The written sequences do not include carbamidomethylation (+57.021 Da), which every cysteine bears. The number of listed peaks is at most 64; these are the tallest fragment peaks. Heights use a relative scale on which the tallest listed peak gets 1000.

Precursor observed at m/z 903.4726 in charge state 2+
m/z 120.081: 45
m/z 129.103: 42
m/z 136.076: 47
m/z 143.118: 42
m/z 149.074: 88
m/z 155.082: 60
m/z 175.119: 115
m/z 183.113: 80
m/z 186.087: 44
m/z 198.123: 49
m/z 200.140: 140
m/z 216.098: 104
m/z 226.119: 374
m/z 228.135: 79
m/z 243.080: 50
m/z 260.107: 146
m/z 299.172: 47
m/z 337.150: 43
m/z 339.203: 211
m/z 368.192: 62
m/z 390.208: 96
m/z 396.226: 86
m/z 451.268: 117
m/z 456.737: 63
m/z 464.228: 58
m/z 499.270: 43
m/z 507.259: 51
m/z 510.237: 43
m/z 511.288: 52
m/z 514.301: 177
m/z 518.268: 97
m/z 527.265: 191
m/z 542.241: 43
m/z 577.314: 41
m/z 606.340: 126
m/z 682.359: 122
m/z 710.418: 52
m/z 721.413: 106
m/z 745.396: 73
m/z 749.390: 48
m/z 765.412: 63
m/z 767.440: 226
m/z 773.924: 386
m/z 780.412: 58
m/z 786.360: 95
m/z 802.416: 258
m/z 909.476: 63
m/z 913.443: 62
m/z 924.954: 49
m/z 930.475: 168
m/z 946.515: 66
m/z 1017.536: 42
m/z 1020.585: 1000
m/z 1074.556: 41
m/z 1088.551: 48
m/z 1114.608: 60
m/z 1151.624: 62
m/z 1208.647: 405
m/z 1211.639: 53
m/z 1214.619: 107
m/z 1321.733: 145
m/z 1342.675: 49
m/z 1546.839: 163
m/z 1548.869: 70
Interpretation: MQPQLGMPGVGPVPLER
How sure: 99%
Mods: none
Theoretical neutral mass: 1804.9328 Da
Share of listed intensity explained: 56%
Bonds covered: 9 of 16
From protein: Cleavage stimulation factor subunit 2 tau variant (CSTF2T, Q9H0L4)
Location: 286-302
Organism: Homo sapiens
Interpreted peaks: 155.082 [internal PG], 175.119 [y1], 198.123 [internal QP-28], 226.119 [internal QP], 243.080 [b2-17], 260.107 [b2], 299.172 [internal QLG], 339.203 [internal PQL], 396.226 [internal PQLG], 514.301 [y4], 527.265 [internal PQLGM], 710.418 [y6], 765.412 [y15-17(2+)], 767.440 [y7], 773.924 [y15(2+)], 786.360 [b7], 1020.585 [y10], 1151.624 [y11], 1208.647 [y12], 1321.733 [y13], 1546.839 [y15]

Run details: Sample from Homo sapiens. Peptides were fragmented with HCD.